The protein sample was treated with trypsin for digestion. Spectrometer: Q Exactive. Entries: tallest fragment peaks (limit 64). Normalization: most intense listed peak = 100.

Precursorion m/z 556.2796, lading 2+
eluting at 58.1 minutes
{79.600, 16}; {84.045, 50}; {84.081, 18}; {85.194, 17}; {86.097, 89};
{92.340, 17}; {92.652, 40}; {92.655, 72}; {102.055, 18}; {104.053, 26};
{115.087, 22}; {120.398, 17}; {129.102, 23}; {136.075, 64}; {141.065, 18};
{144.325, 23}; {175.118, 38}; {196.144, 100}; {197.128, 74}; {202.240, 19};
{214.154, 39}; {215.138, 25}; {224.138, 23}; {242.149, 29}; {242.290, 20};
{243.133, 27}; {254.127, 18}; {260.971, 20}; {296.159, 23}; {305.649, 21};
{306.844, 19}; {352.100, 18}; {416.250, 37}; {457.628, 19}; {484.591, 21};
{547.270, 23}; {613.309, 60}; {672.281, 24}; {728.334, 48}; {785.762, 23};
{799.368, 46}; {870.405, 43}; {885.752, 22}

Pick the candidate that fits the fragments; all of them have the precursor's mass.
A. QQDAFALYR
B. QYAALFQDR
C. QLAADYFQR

C
Match counts for b and y ions: 1 for A, 1 for B and 6 for C.

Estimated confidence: very high
What each peak is: immonium Q-NH3 (84.045) | immonium L/I (86.097) | immonium Y (136.075) | y1 (175.118) | a2 (214.154) | b2-H2O (224.138) | b2 (242.149) | b3-NH3 (296.159) | p-H2O++ (547.270) | y4 (613.309) | y5 (728.334) | y6 (799.368) | y7 (870.405)